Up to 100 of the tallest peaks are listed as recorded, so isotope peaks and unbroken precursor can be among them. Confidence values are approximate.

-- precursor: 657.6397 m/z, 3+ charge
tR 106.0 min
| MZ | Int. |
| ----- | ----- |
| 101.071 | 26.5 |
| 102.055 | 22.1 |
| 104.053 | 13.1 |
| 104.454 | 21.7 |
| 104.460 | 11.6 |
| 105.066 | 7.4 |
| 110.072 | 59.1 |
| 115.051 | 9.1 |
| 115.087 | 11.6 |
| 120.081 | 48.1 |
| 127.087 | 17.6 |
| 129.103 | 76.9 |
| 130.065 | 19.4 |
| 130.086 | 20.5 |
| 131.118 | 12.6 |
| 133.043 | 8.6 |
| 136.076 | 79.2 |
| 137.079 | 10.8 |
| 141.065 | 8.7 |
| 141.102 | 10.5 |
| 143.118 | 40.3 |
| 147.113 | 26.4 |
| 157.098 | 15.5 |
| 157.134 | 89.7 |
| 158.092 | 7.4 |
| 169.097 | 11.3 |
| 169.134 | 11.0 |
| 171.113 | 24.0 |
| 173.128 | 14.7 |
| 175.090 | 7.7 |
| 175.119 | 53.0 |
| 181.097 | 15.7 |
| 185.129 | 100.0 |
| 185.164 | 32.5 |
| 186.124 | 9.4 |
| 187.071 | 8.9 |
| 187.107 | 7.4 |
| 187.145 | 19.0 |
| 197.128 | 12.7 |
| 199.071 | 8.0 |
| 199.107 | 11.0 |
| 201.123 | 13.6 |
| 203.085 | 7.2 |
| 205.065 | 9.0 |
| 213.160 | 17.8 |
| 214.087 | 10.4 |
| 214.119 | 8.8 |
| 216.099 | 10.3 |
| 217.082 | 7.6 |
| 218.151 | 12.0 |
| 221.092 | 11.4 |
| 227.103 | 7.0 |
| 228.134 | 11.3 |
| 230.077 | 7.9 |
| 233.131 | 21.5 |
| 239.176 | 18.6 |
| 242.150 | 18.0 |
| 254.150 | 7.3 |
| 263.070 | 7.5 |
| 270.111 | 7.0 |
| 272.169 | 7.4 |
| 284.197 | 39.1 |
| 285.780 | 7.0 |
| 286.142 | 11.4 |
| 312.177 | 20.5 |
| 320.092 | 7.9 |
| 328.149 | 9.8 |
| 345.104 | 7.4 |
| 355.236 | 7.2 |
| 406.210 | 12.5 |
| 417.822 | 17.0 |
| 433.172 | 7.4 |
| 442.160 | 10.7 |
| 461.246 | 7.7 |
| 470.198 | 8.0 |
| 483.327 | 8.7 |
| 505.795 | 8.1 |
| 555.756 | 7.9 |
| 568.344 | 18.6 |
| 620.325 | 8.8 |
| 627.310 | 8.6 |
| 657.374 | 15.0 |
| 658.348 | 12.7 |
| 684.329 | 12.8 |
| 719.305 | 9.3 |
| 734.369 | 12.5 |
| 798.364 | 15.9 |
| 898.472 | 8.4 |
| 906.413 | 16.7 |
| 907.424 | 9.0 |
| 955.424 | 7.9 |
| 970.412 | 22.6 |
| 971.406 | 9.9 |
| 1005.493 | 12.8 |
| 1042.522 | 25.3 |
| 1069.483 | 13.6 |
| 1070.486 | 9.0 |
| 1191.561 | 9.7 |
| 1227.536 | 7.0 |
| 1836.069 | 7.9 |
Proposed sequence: ALVLGDM(ox)GEVGDNGPAM(ox)HR
Probability: 0.99
Theoretical neutral mass: 1969.8986 Da; Precursor error: -0.7 ppm; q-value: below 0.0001; Observed mass: 1969.897 Da
Fragment annotation: 102.055 imm. E, 104.053 imm. M, 110.072 imm. H, 157.134 a2, 158.092 y1-NH3, 175.119 y1, 185.129 b2, 284.197 b3, 286.142 internal LGD, 312.177 y2, 320.092 internal GDM(ox), 433.172 internal LGDM(ox), 620.325 y6-CH4SO, 627.310 y5, 684.329 y6, 734.369 y7-CH4SO, 798.364 y7, 906.413 y9-CH4SO, 907.424 y9-CH4SO iso1, 970.412 y9, 1005.493 y10-CH4SO, 1069.483 y10, 1070.486 y10 iso1

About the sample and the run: In terms of species, the sample is from Bordetella bronchiseptica. The sample: material: cells; medium: Stainer-Scholte medium. Cleaved with trypsin. Mass spectrometer used: Q Exactive.